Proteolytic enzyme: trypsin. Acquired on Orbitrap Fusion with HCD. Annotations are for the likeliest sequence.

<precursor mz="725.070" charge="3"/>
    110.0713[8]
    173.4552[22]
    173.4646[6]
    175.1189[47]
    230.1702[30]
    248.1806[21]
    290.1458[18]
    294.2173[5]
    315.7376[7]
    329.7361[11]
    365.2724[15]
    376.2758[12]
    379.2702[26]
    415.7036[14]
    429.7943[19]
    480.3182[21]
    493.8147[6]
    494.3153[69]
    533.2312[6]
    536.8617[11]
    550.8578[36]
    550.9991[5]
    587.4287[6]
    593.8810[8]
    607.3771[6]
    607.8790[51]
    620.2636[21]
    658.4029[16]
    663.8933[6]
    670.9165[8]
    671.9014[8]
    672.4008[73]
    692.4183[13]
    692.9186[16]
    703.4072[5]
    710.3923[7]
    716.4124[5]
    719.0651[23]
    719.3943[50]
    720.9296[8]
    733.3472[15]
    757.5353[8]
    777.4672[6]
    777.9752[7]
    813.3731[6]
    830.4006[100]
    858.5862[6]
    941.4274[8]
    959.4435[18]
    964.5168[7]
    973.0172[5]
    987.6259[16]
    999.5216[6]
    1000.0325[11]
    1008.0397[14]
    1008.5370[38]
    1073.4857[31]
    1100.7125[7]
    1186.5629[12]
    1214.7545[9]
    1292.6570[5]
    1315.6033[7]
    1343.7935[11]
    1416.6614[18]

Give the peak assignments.
175.1189 [y1], 230.1702 [whole tag], 290.1458 [y2], 294.2173 [b1++], 329.7361 [b2++], 379.2702 [b3++], 415.7036 [y7++], 429.7943 [b4++], 494.3153 [b5++], 533.2312 [y4], 550.8578 [b6++], 587.4287 [b1], 607.8790 [b7++], 620.2636 [y5], 663.8933 [b8-NH3++], 672.4008 [b8++], 719.0651 [precursor-H2O+++], 719.3943 [precursor-NH3+++], 720.9296 [b9++], 733.3472 [y6], 757.5353 [b3], 777.4672 [b10++], 777.9752 [b10++ M+1], 813.3731 [y7-NH3], 830.4006 [y7], 858.5862 [b4], 941.4274 [y8-H2O], 959.4435 [y8], 987.6259 [b5], 1000.0325 [b14++], 1073.4857 [y9], 1100.7125 [b6], 1186.5629 [y10], 1214.7545 [b7], 1315.6033 [y11], 1343.7935 [b8], 1416.6614 [y12]

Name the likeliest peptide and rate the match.
[TMT6plex]-K[TMT6plex]AVTELNEPLSNEDR - 0.99

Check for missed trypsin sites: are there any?
Missed sites: 1, after K1.

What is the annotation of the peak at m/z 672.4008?
m/z 672.4008 is b8++: the first 8 residues (KAVTELNE), charge 2+.

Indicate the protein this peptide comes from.
14-3-3 protein eta (YWHAH, Q04917), residues 28 to 42.